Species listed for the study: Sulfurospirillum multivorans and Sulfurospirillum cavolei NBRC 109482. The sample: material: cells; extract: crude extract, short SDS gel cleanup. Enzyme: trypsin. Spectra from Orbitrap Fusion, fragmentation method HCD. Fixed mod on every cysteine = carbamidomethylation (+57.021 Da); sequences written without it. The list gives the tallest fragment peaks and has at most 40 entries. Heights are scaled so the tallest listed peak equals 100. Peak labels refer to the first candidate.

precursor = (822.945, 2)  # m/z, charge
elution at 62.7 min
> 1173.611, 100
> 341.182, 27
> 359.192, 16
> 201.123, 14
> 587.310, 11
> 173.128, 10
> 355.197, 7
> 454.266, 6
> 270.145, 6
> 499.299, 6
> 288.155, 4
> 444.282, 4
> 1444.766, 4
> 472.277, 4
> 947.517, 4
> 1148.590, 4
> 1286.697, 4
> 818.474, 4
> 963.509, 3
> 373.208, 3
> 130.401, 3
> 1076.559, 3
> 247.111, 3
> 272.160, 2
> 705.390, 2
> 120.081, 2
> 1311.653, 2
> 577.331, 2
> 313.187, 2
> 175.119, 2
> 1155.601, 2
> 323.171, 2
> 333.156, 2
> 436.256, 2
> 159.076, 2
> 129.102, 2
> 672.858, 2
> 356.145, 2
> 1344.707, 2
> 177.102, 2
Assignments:
159.076 → int SA
173.128 → a2
175.119 → y1
201.123 → b2
270.145 → b3-H2O
272.160 → int SAI
288.155 → b3
341.182 → b4-H2O
356.145 → int PEE
359.192 → b4
444.282 → a5
454.266 → b5-H2O
472.277 → b5
577.331 → y5
587.310 → y10^2
705.390 → y6
818.474 → y7
947.517 → y8
1076.559 → y9
1155.601 → y10-H2O
1173.611 → y10
1286.697 → y11
1444.766 → y13
ID: TVSAIPEELQTLTSR (confidence 99%)
Formula: C70H121N19O26
Calculated monoisotopic mass: 1643.8730 Da
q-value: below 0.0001
Protein: Chromosome-partitioning protein ParB (parB, A0AA86DYS5)
Taxon: Sulfurospirillum multivorans
Observed mass: 1643.875 Da